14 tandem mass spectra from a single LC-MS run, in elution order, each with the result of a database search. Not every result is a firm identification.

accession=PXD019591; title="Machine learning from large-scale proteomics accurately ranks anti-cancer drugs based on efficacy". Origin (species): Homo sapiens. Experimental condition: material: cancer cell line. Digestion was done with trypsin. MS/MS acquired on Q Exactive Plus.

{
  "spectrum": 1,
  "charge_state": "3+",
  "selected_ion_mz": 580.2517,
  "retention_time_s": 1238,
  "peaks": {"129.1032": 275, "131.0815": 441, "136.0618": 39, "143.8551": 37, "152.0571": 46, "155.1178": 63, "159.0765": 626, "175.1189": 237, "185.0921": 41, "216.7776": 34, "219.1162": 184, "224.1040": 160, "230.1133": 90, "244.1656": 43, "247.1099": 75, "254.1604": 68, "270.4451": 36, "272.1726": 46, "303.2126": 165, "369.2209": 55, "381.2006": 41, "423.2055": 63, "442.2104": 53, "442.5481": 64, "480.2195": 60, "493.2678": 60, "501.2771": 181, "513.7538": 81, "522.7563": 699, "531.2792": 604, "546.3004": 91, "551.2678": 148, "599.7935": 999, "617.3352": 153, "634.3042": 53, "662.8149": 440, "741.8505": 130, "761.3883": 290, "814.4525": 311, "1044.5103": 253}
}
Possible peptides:
1. SAASGS[+79.9663]PGPGEGSAGGEKR [99%]
Theoretical neutral mass: 1737.7319 Da; Share of listed intensity explained: 66%; Precursor neutral mass: 1737.733 Da; Termini: one end was not made by the enzyme; Stretches of unproven order: S1-A2, S4-S6, P9-E11, G12-S13, G15-E17
Interpreted peaks:
| m/z | ion |
|---|---|
| 131.0815 | a2 |
| 159.0765 | b2 |
| 175.1189 | y1 |
| 230.1133 | b3 |
| 303.2126 | y2 |
| 381.2006 | y8++ |
| 513.7538 | y11-H2O++ |
| 522.7563 | y11++ |
| 546.3004 | y5 |
| 551.2678 | y12++ |
| 599.7935 | y13++ |
| 617.3352 | y6 |
| 634.3042 | y14-H3PO4++ |
| 662.8149 | y15-H3PO4++ |
| 741.8505 | y17-H3PO4++ |
| 761.3883 | y8 |
| 1044.5103 | y11 |

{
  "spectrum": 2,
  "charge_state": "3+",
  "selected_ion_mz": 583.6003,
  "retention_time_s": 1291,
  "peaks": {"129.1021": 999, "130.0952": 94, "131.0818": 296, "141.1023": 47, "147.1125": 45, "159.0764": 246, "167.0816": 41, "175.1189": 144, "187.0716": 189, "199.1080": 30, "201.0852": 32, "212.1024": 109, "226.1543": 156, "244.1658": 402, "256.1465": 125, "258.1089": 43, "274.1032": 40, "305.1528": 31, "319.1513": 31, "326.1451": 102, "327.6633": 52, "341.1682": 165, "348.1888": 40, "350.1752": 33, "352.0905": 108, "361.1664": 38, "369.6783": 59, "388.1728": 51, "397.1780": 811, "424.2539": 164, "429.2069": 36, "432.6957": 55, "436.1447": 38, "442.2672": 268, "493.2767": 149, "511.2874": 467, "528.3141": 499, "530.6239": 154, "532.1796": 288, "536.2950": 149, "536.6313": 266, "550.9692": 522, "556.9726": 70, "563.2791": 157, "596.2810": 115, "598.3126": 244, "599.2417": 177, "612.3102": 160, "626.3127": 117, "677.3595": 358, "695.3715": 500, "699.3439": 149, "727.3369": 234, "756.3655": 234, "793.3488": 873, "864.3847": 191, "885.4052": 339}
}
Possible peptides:
1. SAKPNNSGEAPSS[+79.9663]PTPK [90%]
2. SAKPNNSGEAPSSPT[+79.9663]PK [5%]
The doubt is over which residue is modified.
Theoretical neutral mass: 1747.7778 Da; Share of listed intensity explained: 69%; Precursor neutral mass: 1747.779 Da; Termini: one end was not made by the enzyme; Stretches of unproven order: S1-A2, K3-N6, P11-S13, P14-T15
Interpreted peaks (top candidate):
| m/z | ion |
|---|---|
| 129.1021 | y1-H2O |
| 131.0818 | a2 |
| 147.1125 | y1 |
| 159.0764 | b2 |
| 187.0716 | int. GE |
| 199.1080 | int. PT |
| 201.0852 | int. EA |
| 212.1024 | int. PN |
| 226.1543 | y2-H2O |
| 244.1658 | y2 |
| 256.1465 | y5-H3PO4++ |
| 258.1089 | int. GEA |
| 274.1032 | int. SGE |
| 326.1451 | int. PNN |
| 341.1682 | b7-H2O++ |
| 348.1888 | y7-H3PO4++ |
| 350.1752 | b7++ |
| 352.0905 | int. PSS[+79.9663] |
| 369.6783 | b8-H2O++ |
| 388.1728 | y7-H2O++ |
| 397.1780 | y7++ |
| 424.2539 | y4-H2O |
| 432.6957 | y8++ |
| 442.2672 | y4 |
| 511.2874 | y5-H3PO4 |
| 598.3126 | y6-H3PO4 |
| 599.2417 | int. PNNSGE |
| 612.3102 | b6 |
| 695.3715 | y7-H3PO4 |
| 699.3439 | b7 |
| 756.3655 | b8 |
| 793.3488 | y7 |
| 864.3847 | y8 |
| 885.4052 | b9 |

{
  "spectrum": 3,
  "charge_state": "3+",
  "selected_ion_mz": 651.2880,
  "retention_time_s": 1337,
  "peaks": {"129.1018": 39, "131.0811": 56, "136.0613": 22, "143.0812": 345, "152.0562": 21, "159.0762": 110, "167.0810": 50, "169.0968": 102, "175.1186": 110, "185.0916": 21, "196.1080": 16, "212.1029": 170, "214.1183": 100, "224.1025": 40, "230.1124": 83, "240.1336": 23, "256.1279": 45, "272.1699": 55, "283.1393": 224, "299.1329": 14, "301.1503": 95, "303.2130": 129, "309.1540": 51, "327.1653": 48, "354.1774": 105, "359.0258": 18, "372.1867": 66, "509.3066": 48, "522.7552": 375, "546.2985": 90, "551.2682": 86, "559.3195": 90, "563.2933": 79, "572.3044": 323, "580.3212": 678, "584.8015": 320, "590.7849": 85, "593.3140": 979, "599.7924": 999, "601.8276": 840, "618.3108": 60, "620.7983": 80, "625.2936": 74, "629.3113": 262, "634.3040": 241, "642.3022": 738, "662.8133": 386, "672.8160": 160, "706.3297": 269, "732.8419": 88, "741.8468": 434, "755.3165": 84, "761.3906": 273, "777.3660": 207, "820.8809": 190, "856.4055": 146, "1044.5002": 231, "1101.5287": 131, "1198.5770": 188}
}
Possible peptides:
1. AAASAASGS[+79.9663]PGPGEGSAGGEKR [99%]
Theoretical neutral mass: 1950.8433 Da; Share of listed intensity explained: 53%; Precursor neutral mass: 1950.842 Da; Termini: one end was not made by the enzyme; Stretches of unproven order: S7-S9, P12-E14, G15-A17, G18-E20
Interpreted peaks:
| m/z | ion |
|---|---|
| 131.0811 | int. AS-CO |
| 143.0812 | b2 |
| 159.0762 | int. AS |
| 175.1186 | y1 |
| 196.1080 | b3-H2O |
| 212.1029 | int. GPG |
| 214.1183 | b3 |
| 230.1124 | int. AAS |
| 283.1393 | b4-H2O |
| 301.1503 | b4 |
| 303.2130 | y2 |
| 309.1540 | int. PGPG |
| 354.1774 | b5-H2O |
| 372.1867 | b5 |
| 522.7552 | y11++ |
| 546.2985 | y5 |
| 551.2682 | y12++ |
| 590.7849 | y13-H2O++ |
| 599.7924 | y13++ |
| 634.3040 | y14-H3PO4++ |
| 662.8133 | y15-H3PO4++ |
| 706.3297 | y16-H3PO4++ |
| 741.8468 | y17-H3PO4++ |
| 755.3165 | y16++ |
| 761.3906 | y8 |
| 777.3660 | y18-H3PO4++ |
| 820.8809 | y19-H3PO4++ |
| 856.4055 | y20-H3PO4++ |
| 1044.5002 | y11 |
| 1101.5287 | y12 |
| 1198.5770 | y13 |

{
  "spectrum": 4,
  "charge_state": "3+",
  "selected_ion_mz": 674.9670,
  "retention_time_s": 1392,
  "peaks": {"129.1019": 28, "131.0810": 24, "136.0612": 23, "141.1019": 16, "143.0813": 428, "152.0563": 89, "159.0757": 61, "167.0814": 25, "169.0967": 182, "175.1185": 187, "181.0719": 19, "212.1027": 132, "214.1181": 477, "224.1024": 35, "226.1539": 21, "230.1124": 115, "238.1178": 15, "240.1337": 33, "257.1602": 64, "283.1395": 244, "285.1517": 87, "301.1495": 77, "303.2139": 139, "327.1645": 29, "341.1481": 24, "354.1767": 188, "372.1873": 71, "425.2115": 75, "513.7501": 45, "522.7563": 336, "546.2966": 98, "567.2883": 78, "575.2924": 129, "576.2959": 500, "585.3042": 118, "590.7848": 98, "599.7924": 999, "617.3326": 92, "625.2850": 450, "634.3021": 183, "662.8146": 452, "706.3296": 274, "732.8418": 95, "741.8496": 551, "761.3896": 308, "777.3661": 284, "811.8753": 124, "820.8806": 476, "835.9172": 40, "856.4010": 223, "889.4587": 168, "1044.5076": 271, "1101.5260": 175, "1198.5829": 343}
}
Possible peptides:
1. AAAASAASGS[+79.9663]PGPGEGSAGGEKR [99%]
Theoretical neutral mass: 2021.8804 Da; Share of listed intensity explained: 75%; Precursor neutral mass: 2021.879 Da; Termini: one end was not made by the enzyme; Stretches of unproven order: A6-S10, P13-E15, G16-S17, G19-E21
Interpreted peaks:
| m/z | ion |
|---|---|
| 131.0810 | int. AS-CO |
| 143.0813 | b2 |
| 159.0757 | int. AS |
| 175.1185 | y1 |
| 212.1027 | int. GPG |
| 214.1181 | b3 |
| 230.1124 | int. AAS |
| 257.1602 | a4 |
| 285.1517 | b4 |
| 301.1495 | int. AAAS |
| 303.2139 | y2 |
| 354.1767 | b5-H2O |
| 372.1873 | b5 |
| 425.2115 | b6-H2O |
| 513.7501 | y11-H2O++ |
| 522.7563 | y11++ |
| 546.2966 | y5 |
| 590.7848 | y13-H2O++ |
| 599.7924 | y13++ |
| 617.3326 | y6 |
| 634.3021 | y14-H3PO4++ |
| 662.8146 | y15-H3PO4++ |
| 706.3296 | y16-H3PO4++ |
| 741.8496 | y17-H3PO4++ |
| 761.3896 | y8 |
| 777.3661 | y18-H3PO4++ |
| 820.8806 | y19-H3PO4++ |
| 856.4010 | y20-H3PO4++ |
| 1044.5076 | y11 |
| 1101.5260 | y12 |
| 1198.5829 | y13 |

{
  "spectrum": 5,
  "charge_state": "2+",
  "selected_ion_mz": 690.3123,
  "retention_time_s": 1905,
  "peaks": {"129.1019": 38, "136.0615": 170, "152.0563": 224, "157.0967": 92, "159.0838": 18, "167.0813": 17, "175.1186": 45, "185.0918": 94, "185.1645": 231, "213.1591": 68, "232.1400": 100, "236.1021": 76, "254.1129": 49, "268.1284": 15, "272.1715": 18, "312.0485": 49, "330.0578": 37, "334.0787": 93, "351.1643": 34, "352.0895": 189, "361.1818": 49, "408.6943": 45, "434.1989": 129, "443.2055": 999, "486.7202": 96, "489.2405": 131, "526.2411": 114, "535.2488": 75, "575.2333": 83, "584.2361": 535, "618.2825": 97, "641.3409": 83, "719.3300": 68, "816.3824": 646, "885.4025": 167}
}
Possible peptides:
1. IVPSS[+79.9663]PTEQEGR [98%]
Theoretical neutral mass: 1378.6130 Da; Share of listed intensity explained: 79%; Precursor neutral mass: 1378.610 Da; Termini: one end was not made by the enzyme; Stretches of unproven order: I1-V2, P3-S5
Interpreted peaks:
| m/z | ion |
|---|---|
| 157.0967 | int. PS-CO |
| 167.0813 | int. PS-H2O |
| 175.1186 | y1 |
| 185.0918 | int. PS |
| 185.1645 | a2 |
| 213.1591 | b2 |
| 232.1400 | y2 |
| 334.0787 | int. PSS[+79.9663]-H2O |
| 351.1643 | y6-H2O++ |
| 352.0895 | int. PSS[+79.9663] |
| 361.1818 | y3 |
| 408.6943 | y7++ |
| 443.2055 | y8-H3PO4++ |
| 486.7202 | y9-H3PO4++ |
| 489.2405 | y4 |
| 535.2488 | y10-H3PO4++ |
| 575.2333 | y10-H2O++ |
| 584.2361 | y10++ |
| 618.2825 | y5 |
| 719.3300 | y6 |
| 816.3824 | y7 |
| 885.4025 | y8-H3PO4 |

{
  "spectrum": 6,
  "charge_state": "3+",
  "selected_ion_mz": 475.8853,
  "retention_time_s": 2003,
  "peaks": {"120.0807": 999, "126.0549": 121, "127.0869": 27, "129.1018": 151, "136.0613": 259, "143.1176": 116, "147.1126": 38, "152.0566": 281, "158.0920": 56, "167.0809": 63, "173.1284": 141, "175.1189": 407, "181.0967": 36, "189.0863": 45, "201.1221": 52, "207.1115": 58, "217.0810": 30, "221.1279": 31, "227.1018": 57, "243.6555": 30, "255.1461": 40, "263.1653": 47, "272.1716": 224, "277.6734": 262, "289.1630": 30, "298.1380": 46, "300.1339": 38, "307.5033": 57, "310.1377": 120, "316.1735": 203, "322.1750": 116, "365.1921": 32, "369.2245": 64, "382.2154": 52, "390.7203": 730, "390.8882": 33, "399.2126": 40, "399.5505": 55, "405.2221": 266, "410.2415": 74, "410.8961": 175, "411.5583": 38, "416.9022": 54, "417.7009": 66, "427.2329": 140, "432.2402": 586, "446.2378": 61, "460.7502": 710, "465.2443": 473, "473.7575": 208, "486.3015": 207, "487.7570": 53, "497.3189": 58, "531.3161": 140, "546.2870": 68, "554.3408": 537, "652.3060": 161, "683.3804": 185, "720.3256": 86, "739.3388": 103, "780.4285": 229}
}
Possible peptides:
1. ESFTT[+79.9663]PEGPKPR [90%]
2. ESFT[+79.9663]TPEGPKPR [5%]
The doubt is over which residue is modified.
Theoretical neutral mass: 1424.6337 Da; Share of listed intensity explained: 45%; Precursor neutral mass: 1424.634 Da; Termini: one end was not made by the enzyme; Stretches of unproven order: E1-S2, F3-T5, P9-K10
Interpreted peaks (top candidate):
| m/z | ion |
|---|---|
| 120.0807 | immonium F |
| 158.0920 | y1-NH3 |
| 175.1189 | y1 |
| 189.0863 | a2 |
| 217.0810 | b2 |
| 227.1018 | int. PE |
| 255.1461 | y2-NH3 |
| 272.1716 | y2 |
| 277.6734 | y5++ |
| 390.7203 | y7++ |
| 432.2402 | y8-H3PO4++ |
| 497.3189 | y4 |
| 554.3408 | y5 |
| 683.3804 | y6 |
| 780.4285 | y7 |

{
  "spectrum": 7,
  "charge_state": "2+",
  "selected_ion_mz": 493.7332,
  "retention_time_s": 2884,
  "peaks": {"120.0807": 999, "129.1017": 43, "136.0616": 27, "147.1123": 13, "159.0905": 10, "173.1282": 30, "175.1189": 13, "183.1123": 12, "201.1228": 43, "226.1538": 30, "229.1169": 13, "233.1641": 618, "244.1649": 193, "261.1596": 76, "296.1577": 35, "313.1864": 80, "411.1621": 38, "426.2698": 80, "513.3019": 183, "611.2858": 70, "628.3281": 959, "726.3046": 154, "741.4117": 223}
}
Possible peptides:
1. FLDSIS[+79.9663]PK [99%]
Theoretical neutral mass: 985.4522 Da; Share of listed intensity explained: 96%; Precursor neutral mass: 985.452 Da; Termini: one end was not made by the enzyme; Stretches of unproven order: F1-L2, D3-I5
Interpreted peaks:
| m/z | ion |
|---|---|
| 120.0807 | immonium F |
| 129.1017 | y1-H2O |
| 147.1123 | y1 |
| 173.1282 | int. SI-CO |
| 183.1123 | int. SI-H2O |
| 201.1228 | int. SI |
| 226.1538 | y2-H2O |
| 229.1169 | int. LD |
| 233.1641 | a2 |
| 244.1649 | y2 |
| 261.1596 | b2 |
| 313.1864 | y3-H3PO4 |
| 411.1621 | y3 |
| 426.2698 | y4-H3PO4 |
| 513.3019 | y5-H3PO4 |
| 628.3281 | y6-H3PO4 |
| 726.3046 | y6 |
| 741.4117 | y7-H3PO4 |

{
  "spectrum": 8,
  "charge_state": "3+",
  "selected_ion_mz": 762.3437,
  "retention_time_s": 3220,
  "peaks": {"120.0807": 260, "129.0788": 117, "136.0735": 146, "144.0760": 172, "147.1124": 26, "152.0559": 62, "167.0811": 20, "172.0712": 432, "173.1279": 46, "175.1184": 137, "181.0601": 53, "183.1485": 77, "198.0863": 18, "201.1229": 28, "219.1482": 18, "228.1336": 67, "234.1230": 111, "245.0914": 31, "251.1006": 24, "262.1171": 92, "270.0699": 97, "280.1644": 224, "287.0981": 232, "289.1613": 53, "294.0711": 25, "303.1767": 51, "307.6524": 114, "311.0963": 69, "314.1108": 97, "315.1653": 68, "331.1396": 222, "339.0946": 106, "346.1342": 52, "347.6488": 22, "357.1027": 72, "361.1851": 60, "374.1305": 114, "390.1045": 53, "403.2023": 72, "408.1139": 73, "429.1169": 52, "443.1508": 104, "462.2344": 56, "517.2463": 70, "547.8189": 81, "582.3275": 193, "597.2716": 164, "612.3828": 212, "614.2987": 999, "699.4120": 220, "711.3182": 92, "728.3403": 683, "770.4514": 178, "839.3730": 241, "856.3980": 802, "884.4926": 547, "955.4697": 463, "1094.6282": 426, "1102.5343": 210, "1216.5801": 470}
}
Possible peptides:
1. [+43.0058]-QDSSTGSYSINFVQNPNNNR [90%]
Theoretical neutral mass: 2284.0105 Da; Share of listed intensity explained: 68%; Precursor neutral mass: 2284.009 Da; Stretches of unproven order: S4-I10
Interpreted peaks:
| m/z | ion |
|---|---|
| 120.0807 | immonium F |
| 136.0735 | immonium Y |
| 144.0760 | a1 |
| 172.0712 | b1 |
| 173.1279 | int. SI-CO |
| 175.1184 | y1 |
| 201.1229 | int. SI |
| 228.1336 | int. IN |
| 234.1230 | int. NF-CO |
| 251.1006 | int. SY |
| 262.1171 | int. NF |
| 270.0699 | b2-NH3 |
| 287.0981 | b2 |
| 289.1613 | y2 |
| 307.6524 | y5++ |
| 315.1653 | int. SIN |
| 346.1342 | a3 |
| 357.1027 | b3-NH3 |
| 361.1851 | int. NFV |
| 374.1305 | b3 |
| 403.2023 | y3 |
| 443.1508 | b4-H2O |
| 462.2344 | int. SINF |
| 517.2463 | y4 |
| 597.2716 | y5-NH3 |
| 614.2987 | y5 |
| 711.3182 | y6-NH3 |
| 728.3403 | y6 |
| 839.3730 | y7-NH3 |
| 856.3980 | y7 |
| 955.4697 | y8 |
| 1102.5343 | y9 |
| 1216.5801 | y10 |

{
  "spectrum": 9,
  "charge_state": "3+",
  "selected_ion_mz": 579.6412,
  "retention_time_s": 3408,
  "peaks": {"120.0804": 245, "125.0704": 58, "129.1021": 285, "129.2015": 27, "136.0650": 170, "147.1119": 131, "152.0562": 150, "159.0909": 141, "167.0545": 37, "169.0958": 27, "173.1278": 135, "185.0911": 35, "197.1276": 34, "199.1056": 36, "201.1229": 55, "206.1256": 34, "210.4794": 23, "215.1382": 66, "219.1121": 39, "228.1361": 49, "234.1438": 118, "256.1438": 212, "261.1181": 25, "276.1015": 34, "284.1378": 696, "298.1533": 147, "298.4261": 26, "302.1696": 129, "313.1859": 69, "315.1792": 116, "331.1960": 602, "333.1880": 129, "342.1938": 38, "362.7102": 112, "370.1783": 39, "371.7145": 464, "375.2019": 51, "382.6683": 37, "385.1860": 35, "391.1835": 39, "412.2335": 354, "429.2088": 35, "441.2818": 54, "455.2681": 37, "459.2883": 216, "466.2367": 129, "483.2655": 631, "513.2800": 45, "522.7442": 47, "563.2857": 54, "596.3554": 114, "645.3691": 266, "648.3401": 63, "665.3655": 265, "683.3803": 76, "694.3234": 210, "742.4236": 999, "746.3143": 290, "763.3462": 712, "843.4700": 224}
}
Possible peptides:
1. ASRPALSLQ[+0.9840]ET[+79.9663]RKAK [35%]
2. ASRPALS[+79.9663]LQETRKAK as its M+1 isotope [5%]
Precursor neutral mass: 1735.902 Da
Interpreted peaks (top candidate):
| m/z | ion |
|---|---|
| 129.1021 | y1-H2O |
| 147.1119 | y1 |
| 201.1229 | y2-NH3 |
| 298.1533 | b3-NH3 |
| 315.1792 | b3 |
| 333.1880 | b7-H2O++ |
| 342.1938 | b7++ |
| 412.2335 | b4 |
| 455.2681 | a5 |
| 466.2367 | b5-NH3 |
| 483.2655 | b5 |
| 596.3554 | b6 |
| 665.3655 | b7-H2O |
| 683.3803 | b7 |
| 843.4700 | y7-H3PO4 |

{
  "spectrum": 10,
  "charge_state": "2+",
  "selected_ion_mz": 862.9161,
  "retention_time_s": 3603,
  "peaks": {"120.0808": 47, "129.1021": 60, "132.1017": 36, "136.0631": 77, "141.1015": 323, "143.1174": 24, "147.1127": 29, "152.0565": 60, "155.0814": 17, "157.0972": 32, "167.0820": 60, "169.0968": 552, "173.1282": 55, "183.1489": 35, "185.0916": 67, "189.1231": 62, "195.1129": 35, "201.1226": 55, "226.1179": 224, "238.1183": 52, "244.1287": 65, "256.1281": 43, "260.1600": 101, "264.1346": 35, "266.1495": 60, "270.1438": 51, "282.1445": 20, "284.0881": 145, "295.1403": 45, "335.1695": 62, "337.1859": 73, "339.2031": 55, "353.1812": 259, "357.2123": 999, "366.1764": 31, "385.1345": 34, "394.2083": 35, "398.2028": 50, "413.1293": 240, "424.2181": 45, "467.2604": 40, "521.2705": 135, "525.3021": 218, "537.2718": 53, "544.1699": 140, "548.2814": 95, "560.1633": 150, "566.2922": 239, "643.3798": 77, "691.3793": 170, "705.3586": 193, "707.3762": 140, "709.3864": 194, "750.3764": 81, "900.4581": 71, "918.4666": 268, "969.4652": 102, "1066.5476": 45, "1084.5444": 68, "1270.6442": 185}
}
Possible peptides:
1. SLAGSPAPS[+79.9663]PAPSPAPAGL [50%]
2. SLAGS[+79.9663]PAPSPAPSPAPAGL [40%]
The doubt is over which residue is modified.
Precursor neutral mass: 1723.818 Da
Interpreted peaks (top candidate):
| m/z | ion |
|---|---|
| 132.1017 | y1 |
| 173.1282 | a2 |
| 189.1231 | y2 |
| 201.1226 | b2 |
| 226.1179 | int. PAG |
| 238.1183 | int. SPA-H2O |
| 256.1281 | int. SPA |
| 260.1600 | y3 |
| 264.1346 | int. PSP-H2O |
| 266.1495 | int. PAP |
| 282.1445 | int. PSP |
| 337.1859 | int. PAPA |
| 339.2031 | y4-H2O |
| 353.1812 | int. SPAP |
| 357.2123 | y4 |
| 394.2083 | int. PAPAG |
| 398.2028 | b5-H2O |
| 521.2705 | int. PAPSPA |
| 525.3021 | y6 |
| 566.2922 | b7-H2O |
| 691.3793 | y8-H2O |
| 709.3864 | y8 |
| 750.3764 | b9-H3PO4 |
| 918.4666 | b11-H3PO4 |
| 1270.6442 | b15-H3PO4 |

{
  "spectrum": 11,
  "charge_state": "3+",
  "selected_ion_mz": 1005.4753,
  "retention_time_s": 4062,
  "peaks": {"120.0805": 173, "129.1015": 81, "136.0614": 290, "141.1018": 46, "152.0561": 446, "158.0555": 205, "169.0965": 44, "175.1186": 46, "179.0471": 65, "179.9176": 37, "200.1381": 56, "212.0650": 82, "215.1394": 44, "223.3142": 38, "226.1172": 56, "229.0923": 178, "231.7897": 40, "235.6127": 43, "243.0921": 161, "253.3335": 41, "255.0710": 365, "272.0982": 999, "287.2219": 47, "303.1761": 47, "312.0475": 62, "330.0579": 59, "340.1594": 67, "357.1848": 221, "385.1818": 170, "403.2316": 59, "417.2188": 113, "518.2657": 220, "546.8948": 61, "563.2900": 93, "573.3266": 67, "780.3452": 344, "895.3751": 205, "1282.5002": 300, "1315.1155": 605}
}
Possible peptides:
1. [+43.0058]-NNIPASGLHLFGINQLEEEDMMTNQR [40%]
Precursor neutral mass: 3013.404 Da
Interpreted peaks:
| m/z | ion |
|---|---|
| 120.0805 | immonium F |
| 141.1018 | int. PA-CO |
| 158.0555 | b1 |
| 169.0965 | int. PA |
| 175.1186 | y1 |
| 255.0710 | b2-NH3 |
| 272.0982 | b2 |
| 303.1761 | y2 |
| 357.1848 | a3 |
| 385.1818 | b3 |
| 417.2188 | y3 |
| 518.2657 | y4 |
| 563.2900 | int. PASGLH |
| 780.3452 | y6 |
| 895.3751 | y7 |
| 1282.5002 | y10 |

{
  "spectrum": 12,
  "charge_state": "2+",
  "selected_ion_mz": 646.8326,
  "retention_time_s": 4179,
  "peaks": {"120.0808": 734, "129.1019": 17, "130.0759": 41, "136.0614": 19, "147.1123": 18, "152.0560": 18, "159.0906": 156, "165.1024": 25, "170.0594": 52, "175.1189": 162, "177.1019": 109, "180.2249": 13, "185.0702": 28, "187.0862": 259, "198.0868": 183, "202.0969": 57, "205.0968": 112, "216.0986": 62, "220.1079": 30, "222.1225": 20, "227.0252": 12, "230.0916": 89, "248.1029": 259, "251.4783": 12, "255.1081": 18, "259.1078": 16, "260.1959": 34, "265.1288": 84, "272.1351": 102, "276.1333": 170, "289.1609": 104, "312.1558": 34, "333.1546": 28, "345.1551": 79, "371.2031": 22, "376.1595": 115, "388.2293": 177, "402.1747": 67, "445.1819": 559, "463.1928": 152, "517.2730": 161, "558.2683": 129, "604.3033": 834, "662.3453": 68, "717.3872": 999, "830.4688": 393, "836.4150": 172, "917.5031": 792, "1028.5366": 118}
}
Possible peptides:
1. [+43.0058]-GFQSLLSEVNR [90%]
Theoretical neutral mass: 1291.6521 Da; Share of listed intensity explained: 80%; Precursor neutral mass: 1291.651 Da; Stretches of unproven order: G1-F2
Interpreted peaks:
| m/z | ion |
|---|---|
| 120.0808 | immonium F |
| 175.1189 | y1 |
| 198.0868 | int. QS-H2O |
| 216.0986 | int. QS |
| 220.1079 | a2 |
| 230.0916 | b2-H2O |
| 248.1029 | b2 |
| 272.1351 | y2-NH3 |
| 276.1333 | int. FQ |
| 289.1609 | y2 |
| 371.2031 | y3-NH3 |
| 376.1595 | b3 |
| 388.2293 | y3 |
| 445.1819 | b4-H2O |
| 463.1928 | b4 |
| 517.2730 | y4 |
| 558.2683 | b5-H2O |
| 604.3033 | y5 |
| 717.3872 | y6 |
| 830.4688 | y7 |
| 917.5031 | y8 |
| 1028.5366 | y9-NH3 |

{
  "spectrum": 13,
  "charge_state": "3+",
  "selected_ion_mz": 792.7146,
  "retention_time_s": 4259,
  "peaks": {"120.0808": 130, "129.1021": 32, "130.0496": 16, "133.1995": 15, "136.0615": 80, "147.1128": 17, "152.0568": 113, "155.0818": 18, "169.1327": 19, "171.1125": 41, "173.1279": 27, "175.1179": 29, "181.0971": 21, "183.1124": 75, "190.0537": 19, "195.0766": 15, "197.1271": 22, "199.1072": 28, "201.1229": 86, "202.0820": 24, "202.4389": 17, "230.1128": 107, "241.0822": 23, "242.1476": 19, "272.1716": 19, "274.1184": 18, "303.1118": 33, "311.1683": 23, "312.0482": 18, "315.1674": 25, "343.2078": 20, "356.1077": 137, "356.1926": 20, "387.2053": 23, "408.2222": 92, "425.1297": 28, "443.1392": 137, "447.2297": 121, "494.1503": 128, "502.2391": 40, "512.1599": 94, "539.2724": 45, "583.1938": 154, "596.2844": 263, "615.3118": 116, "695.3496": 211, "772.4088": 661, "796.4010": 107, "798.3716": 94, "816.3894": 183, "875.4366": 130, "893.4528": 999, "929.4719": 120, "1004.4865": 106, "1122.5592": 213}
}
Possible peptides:
1. LDFGS[+79.9663]LSNLQVTQPTVGMNFK [75%]
2. LDFGSLS[+79.9663]NLQVTQPTVGMNFK [25%]
The doubt is over which residue is modified.
Precursor neutral mass: 2375.122 Da
Interpreted peaks (top candidate):
| m/z | ion |
|---|---|
| 120.0808 | immonium F |
| 129.1021 | y1-H2O |
| 147.1128 | y1 |
| 171.1125 | int. PT-CO |
| 181.0971 | int. PT-H2O |
| 199.1072 | int. PT |
| 201.1229 | a2 |
| 202.0820 | int. SN |
| 230.1128 | int. TQ |
| 242.1476 | int. LQ |
| 303.1118 | int. GMN |
| 315.1674 | int. LSN |
| 356.1926 | int. NLQ |
| 408.2222 | y3 |
| 447.2297 | y8++ |
| 596.2844 | y5 |
| 615.3118 | b6-H3PO4 |
| 695.3496 | y6 |
| 796.4010 | y7 |
| 816.3894 | b8-H3PO4 |
| 875.4366 | y8-H2O |
| 893.4528 | y8 |
| 929.4719 | b9-H3PO4 |
| 1004.4865 | y9-NH3 |
| 1122.5592 | y10 |

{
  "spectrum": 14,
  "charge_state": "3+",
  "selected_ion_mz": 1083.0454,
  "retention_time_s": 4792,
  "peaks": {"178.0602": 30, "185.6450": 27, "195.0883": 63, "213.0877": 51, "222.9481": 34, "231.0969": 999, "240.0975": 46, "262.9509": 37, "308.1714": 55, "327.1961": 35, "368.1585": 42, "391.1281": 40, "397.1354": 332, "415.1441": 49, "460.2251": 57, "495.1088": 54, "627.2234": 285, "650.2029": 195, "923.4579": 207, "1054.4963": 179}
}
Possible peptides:
1. GHLTSLQDAMC[+57.0215]ETMEQQLS[+79.9663]S[+79.9663]DPDS[+79.9663]DPD [45%]
2. GHLTSLQDAMC[+57.0215]ET[+79.9663]MEQQLS[+79.9663]SDPDS[+79.9663]DPD [25%]
3. GHLTSLQDAMC[+57.0215]ET[+79.9663]MEQQLSS[+79.9663]DPDS[+79.9663]DPD [15%]
The doubt is over which residue is modified.
Precursor neutral mass: 3246.114 Da
Interpreted peaks (top candidate):
| m/z | ion |
|---|---|
| 195.0883 | b2 |
| 213.0877 | y2-H2O |
| 231.0969 | y2 |
| 308.1714 | b3 |
| 391.1281 | int. C[+57.0215]ET |
| 415.1441 | y4-H3PO4 |
| 495.1088 | y4-H2O |
| 627.2234 | y6-H3PO4 |
| 923.4579 | b9 |
| 1054.4963 | b10 |